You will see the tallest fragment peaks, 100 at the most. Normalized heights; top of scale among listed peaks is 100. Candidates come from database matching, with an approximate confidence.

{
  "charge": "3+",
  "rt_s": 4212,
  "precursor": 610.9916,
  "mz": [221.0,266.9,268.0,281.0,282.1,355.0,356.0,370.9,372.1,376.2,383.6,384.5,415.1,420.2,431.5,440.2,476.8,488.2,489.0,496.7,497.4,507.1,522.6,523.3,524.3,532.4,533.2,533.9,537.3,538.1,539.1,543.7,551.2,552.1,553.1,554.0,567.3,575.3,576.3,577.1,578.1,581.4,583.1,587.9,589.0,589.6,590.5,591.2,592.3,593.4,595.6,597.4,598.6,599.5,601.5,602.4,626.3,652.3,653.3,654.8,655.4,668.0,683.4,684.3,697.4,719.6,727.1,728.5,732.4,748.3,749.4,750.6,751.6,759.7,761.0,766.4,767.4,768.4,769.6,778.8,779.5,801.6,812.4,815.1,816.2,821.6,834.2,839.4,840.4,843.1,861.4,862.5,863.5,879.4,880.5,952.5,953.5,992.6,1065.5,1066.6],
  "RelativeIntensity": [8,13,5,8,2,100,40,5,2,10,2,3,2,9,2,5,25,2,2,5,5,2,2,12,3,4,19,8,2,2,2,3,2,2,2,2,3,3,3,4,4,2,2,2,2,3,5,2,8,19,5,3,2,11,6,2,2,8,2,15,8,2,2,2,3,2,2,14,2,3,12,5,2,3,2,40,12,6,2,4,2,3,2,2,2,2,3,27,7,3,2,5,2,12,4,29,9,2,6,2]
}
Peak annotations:
y3 +TQK: 376.2
y4 +F: 523.3
y5 +E: 652.3
y6 +N: 766.4
y7 +L: 879.4
y8 +L: 992.6
y9++ +A: 532.4
b7: 697.4
b9 +AA: 839.4
b9++: 420.2
b10 +L: 952.5
b10++: 476.8
b11 +L: 1065.5
b11++: 533.2
b13++ +NE: 654.8
b14++ +F: 728.5
b15++ +T: 778.8
y6-H2O: 748.3
y6-NH3: 749.4
y7-H2O: 861.4
y5 isotope: 653.3
y6 isotope: 767.4
b9 isotope: 840.4
y7 isotope: 880.5
b10 isotope: 953.5
b11 isotope: 1066.6
Peptide matches:
* SPQAIEAAALLNEFTQK | 0.99
Modified residues: none; Calculated mass: 1829.9523 Da; Precursor mass error: +0.4 ppm; Explained intensity: 42%; Backbone bonds with an ion: 9 of 16; Observed mass: 1829.953 Da

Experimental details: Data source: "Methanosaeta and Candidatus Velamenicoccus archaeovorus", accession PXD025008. Sample conditions: run type: fraction series; organism: Methanosaeta and Candidatus Velamenicoccus archaeovorus (enrichment culture); material: cells; medium: methanogenic medium with limonene as carbon source; fraction: gel slice 02. Proteins were proteolysed with trypsin. The instrument was LTQ Orbitrap Velos, and the fragmentation method was CID. The fragment scans are low resolution (about ±0.5 m/z).